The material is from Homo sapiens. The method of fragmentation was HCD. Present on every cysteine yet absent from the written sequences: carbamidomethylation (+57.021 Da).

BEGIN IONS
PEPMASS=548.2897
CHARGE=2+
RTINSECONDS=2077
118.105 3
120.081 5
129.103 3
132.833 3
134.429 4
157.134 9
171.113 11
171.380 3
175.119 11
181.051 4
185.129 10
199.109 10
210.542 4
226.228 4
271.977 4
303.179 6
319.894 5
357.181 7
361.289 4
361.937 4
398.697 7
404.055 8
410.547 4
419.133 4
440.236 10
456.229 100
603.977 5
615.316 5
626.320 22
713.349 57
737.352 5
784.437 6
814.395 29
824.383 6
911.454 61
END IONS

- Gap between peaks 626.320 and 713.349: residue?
  Subtraction gives 87.029, which matches the residue mass of serine (S) (87.032).

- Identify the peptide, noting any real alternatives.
  LAPTSWHQR 99%

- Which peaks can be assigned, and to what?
  a2	157.134
int. PT-CO	171.113
y1	175.119
b2	185.129
int. PT	199.109
y2	303.179
y5++	357.181
y6-H2O++	398.697
y3	440.236
y7++	456.229
y4	626.320
y5	713.349
y6	814.395
y7	911.454

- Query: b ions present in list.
  b2.